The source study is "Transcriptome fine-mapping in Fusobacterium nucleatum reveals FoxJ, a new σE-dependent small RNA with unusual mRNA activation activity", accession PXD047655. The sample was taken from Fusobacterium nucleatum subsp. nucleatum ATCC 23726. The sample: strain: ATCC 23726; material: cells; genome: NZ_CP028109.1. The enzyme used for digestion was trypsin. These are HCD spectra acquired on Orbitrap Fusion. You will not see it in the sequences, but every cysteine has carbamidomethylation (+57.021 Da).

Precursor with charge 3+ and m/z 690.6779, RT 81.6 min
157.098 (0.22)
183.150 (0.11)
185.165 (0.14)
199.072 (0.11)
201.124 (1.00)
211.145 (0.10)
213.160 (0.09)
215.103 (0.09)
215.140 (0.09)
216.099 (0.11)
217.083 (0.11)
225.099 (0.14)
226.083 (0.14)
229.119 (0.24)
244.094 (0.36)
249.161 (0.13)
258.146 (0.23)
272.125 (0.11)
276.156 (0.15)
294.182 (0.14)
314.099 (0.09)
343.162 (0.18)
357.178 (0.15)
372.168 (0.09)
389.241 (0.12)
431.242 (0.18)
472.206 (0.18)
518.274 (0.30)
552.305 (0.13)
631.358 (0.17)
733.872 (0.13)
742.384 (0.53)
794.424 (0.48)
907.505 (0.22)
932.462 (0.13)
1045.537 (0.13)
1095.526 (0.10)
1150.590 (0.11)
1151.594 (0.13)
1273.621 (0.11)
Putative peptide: VGVDTDPLNNHNLEYLEK
Certainty: strong
Mods: none; Chemical formula: C90H140N24O32; Calculated mass: 2069.0065 Da; Matched intensity: 27%; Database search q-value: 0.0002; Protein: Hydrolase, NUDIX family (HMPREF0397_0577, D5RBJ2); Protein's organism: Fusobacterium nucleatum; Residues the ladder does not order: V1-G2, V3-D6, P7-L8, H11-E14, E17-K18
Matched peaks: 276.156 [y2], 389.241 [y3], 552.305 [y4], 1045.537 [y8], 1273.621 [y10], 742.384 [y12++], 157.098 [b2], 258.146 [y2-H2O], 733.872 [y12-NH3++], 272.125 [int. GVD], 357.178 [int. NLE]
Looks chimeric with: DINEIYISHFK, 2+, precursor 689.86. Ions: 229.119 [b2], 294.182 [y2], 343.162 [b3], 431.242 [y3], 472.206 [b4], 518.274 [y4], 631.358 [y5], 794.424 [y6], 907.505 [y7], 1150.590 [y9]